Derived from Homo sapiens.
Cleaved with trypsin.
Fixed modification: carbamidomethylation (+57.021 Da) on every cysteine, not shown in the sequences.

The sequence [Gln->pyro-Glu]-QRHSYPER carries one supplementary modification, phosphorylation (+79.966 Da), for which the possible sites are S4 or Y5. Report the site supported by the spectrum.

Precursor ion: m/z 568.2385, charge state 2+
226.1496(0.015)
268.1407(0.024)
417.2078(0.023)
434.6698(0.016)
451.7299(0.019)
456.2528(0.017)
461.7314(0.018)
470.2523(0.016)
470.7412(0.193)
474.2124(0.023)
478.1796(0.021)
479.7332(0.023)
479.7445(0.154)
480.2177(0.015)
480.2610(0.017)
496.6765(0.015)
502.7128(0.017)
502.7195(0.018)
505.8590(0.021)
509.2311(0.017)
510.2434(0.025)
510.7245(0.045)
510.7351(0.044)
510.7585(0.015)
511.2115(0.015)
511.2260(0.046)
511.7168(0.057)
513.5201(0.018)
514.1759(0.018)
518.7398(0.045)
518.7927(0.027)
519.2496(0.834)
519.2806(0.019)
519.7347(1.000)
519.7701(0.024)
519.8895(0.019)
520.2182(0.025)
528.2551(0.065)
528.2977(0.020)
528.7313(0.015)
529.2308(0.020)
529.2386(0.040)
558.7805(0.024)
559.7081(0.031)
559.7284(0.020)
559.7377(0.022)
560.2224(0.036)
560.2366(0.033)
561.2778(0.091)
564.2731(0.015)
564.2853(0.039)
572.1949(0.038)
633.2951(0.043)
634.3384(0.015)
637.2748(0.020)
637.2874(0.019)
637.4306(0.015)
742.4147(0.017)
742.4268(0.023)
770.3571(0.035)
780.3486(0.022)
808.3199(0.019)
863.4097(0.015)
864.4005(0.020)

The modification is on S4: [Gln->pyro-Glu]-QRHS[Phospho]YPER. y4 at 564.2731 and b4 at 572.1949 can be matched with the modification on S4, but not with it on Y5.

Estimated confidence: 98%
Fragment matches: b2 (268.1407); y6^2 (434.6698); b4-H3PO4 (474.2124); parent-H3PO4^2 (519.2496); parent-NH3^2 (559.7284); y4 (564.2731); b4 (572.1949); y5-H3PO4 (633.2951); b5-H3PO4 (637.2874); y6-H3PO4 (770.3571)